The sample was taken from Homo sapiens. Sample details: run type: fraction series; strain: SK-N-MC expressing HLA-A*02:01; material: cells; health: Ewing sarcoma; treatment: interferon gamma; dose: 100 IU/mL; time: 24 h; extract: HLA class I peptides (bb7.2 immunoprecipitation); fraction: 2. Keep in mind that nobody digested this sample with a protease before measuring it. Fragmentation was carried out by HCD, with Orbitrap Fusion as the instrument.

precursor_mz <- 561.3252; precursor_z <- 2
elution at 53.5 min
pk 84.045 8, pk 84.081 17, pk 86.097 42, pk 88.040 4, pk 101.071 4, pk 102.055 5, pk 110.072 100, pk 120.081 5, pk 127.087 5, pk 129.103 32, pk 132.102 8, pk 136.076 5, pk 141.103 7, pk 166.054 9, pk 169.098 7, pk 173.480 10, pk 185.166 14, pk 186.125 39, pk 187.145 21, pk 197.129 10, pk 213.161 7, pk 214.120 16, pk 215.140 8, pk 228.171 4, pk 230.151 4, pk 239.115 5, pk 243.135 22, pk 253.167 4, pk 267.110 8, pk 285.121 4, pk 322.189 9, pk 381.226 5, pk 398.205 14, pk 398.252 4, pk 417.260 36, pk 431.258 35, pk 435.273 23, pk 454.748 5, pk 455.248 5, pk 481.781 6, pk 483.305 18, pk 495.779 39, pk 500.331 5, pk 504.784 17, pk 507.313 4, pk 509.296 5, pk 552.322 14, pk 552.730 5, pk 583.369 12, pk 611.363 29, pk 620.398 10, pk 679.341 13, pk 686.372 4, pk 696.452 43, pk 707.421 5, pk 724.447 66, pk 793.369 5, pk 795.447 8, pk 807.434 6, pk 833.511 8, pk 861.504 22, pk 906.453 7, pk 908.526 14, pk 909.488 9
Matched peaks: y1 +L = 132.102; y3 +HE = 398.205; y6 +RQL = 795.447; y7 +L = 908.526; b2 +NV = 214.120; b4 +LR = 483.305; b5 +Q = 611.363; b6 +L = 724.447; b7 +H = 861.504; b7++ = 431.258; b8++ +E = 495.779; y2-H2O = 243.135; b6-NH3 = 707.421; a2 = 186.125; a5 = 583.369; a6 = 696.452; a7 = 833.511; parent-H2O++ = 552.322; internal HE-CO = 239.115; internal HE = 267.110; internal LRQ = 398.252; immonium E-H2O = 84.045; immonium L/I = 86.097; immonium Q = 101.071; immonium E = 102.055; immonium H = 110.072
Best match: NVLRQLHEL
Estimated probability: 99%
Modifications: none
Calculated mass: 1120.6353 Da
Mass error: +0.5 ppm
Intensity explained: 62%
Cleavages seen: 7 of 8
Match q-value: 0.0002
Protein: ER membrane protein complex subunit 1 (EMC1, Q8N766)
Location: 657-665
Neutral mass: 1120.636 Da
Apparently also in the isolation window: VLTKEDFRL [z=2] - b2 = 213.161; y3 = 435.273; y5 = 679.341; b6 = 686.372; y6 = 807.434